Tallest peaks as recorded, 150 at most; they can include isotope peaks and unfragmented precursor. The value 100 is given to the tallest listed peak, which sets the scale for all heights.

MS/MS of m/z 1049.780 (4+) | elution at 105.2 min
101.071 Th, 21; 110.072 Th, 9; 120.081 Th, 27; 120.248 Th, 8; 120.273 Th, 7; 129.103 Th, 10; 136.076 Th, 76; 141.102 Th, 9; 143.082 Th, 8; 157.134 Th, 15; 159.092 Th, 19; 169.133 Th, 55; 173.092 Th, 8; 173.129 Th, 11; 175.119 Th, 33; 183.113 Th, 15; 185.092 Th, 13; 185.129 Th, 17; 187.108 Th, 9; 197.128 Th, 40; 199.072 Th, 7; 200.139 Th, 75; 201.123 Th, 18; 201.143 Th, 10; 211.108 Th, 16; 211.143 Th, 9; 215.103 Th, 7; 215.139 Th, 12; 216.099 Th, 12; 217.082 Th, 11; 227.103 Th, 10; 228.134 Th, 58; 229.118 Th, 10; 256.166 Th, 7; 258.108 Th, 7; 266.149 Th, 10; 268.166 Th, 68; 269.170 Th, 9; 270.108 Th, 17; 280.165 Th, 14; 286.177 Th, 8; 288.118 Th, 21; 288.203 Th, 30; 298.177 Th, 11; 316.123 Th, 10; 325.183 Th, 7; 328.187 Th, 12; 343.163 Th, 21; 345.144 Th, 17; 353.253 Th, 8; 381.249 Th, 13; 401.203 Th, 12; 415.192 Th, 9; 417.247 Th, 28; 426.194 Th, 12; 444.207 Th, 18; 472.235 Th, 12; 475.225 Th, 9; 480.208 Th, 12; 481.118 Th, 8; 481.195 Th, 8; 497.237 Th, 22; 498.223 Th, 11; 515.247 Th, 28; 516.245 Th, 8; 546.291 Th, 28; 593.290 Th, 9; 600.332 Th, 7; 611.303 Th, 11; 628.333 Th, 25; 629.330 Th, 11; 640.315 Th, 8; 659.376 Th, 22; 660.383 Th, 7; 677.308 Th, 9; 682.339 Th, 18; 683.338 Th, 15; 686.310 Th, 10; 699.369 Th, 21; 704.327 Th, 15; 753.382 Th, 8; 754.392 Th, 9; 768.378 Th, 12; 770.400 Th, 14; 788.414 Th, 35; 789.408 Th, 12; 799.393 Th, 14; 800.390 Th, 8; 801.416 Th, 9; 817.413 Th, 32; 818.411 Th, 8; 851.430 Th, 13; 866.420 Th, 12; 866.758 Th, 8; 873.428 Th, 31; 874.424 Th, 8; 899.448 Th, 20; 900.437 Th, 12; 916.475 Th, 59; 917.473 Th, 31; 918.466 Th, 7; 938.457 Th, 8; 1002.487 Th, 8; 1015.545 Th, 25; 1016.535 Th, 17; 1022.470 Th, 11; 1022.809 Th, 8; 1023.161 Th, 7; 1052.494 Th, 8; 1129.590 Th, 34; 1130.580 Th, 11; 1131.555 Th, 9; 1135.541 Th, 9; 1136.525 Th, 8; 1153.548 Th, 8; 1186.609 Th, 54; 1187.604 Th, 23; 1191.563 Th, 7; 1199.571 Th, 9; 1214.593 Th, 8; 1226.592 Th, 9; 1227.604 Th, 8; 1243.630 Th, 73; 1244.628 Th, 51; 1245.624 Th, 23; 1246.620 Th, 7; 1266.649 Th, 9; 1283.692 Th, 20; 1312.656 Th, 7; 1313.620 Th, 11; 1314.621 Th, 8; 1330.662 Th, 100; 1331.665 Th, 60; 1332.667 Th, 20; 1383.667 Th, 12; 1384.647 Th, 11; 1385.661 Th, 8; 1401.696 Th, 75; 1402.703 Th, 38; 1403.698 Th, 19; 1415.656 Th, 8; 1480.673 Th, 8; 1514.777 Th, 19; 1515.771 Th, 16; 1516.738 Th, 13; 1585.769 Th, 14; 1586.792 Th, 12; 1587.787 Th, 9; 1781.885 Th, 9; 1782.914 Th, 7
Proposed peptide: NLDTALAAESYLTQELEHLSSQPVAIASGGNVQELEELR (near certain)
Modifications: none
Elemental formula: C180H291N49O66
Monoisotopic mass: 4195.0921 Da
Backbone bonds with an ion: 23 of 38
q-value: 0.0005
Source protein: IP13307p (CG15415, Q4V527)
Precursor neutral mass: 4195.091 Da
Matched peaks:
| m/z | ion |
|---|---|
| 1330.662 | y12 |
| 136.076 | immonium Y |
| 1401.696 | y13 |
| 200.139 | a2 |
| 1243.630 | y11 |
| 268.166 | internal PVA |
| 1331.665 | y12 iso1 |
| 916.475 | y7 |
| 228.134 | b2 |
| 169.133 | internal PV-CO |
| 1186.609 | y10 |
| 1244.628 | y11 iso1 |
| 197.128 | internal PV |
| 1402.703 | y13 iso1 |
| 788.414 | y6 |
| 1129.590 | y9 |
| 175.119 | y1 |
| 917.473 | y7 iso1 |
| 288.203 | y2 |
| 515.247 | b5 |
| 417.247 | y3 |
| 546.291 | y4 |
| 628.333 | b6 |
| 1015.545 | y8 |
| 1187.604 | y10 iso1 |
| 1245.624 | y11 iso2 |
| 497.237 | b5-H2O |
| 659.376 | y5 |
| 101.071 | immonium Q |
| 699.369 | b7 |
| 288.118 | internal DTA |
| 343.163 | b3 |
| 899.448 | b9 |
| 1332.667 | y12 iso2 |
| 1403.698 | y13 iso2 |
| 1514.777 | y14 |
| 444.207 | b4 |
| 201.123 | internal LS |
| 682.339 | b7-NH3 |
| 185.129 | internal AL |
| 270.108 | internal DTA-H2O |
| 1016.535 | y28³⁺ |
| 211.108 | b2-NH3 |
| 1515.771 | y14 iso1 |
| 157.134 | internal AL-CO |
| 183.113 | internal LS-H2O |
| 683.338 | b7-NH3 iso1 |
| 770.400 | b8 |
| 381.249 | internal PVAI |
| 401.203 | internal LDTA |
| 215.139 | internal LT |
| 216.099 | internal SQ |
| 426.194 | b4-H2O |
| 1313.620 | y12-NH3 |
| 498.223 | b5-NH3 |
| 217.082 | internal DT |
| 611.303 | b6-NH3 |
| 173.129 | internal LS-CO |
| 229.118 | internal LD |
| 201.143 | a2 iso1 |
| 1226.592 | y11-NH3 |
| 110.072 | immonium H |
| 1199.571 | b22-NH3²⁺ |
| 269.170 | internal PVA iso1 |
| 1135.541 | b21-NH3²⁺ |
| 753.382 | b8-NH3 |
| 1227.604 | y11-NH3 iso1 |
| 173.092 | internal TA |
| 286.177 | internal TAL |
| 1314.621 | y12-NH3 iso1 |
| 143.082 | internal AA |
| 660.383 | y5 iso1 |
| 1312.656 | y12-H2O |
| 199.072 | internal DT-H2O |
| 256.166 | internal ALA |
| 600.332 | a6 |
| 1246.620 | y11 iso3 |
| 258.108 | internal QE |

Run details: The sample is from Drosophila melanogaster. Digest: trypsin. Note that the data were acquired on Q Exactive with HCD fragmentation.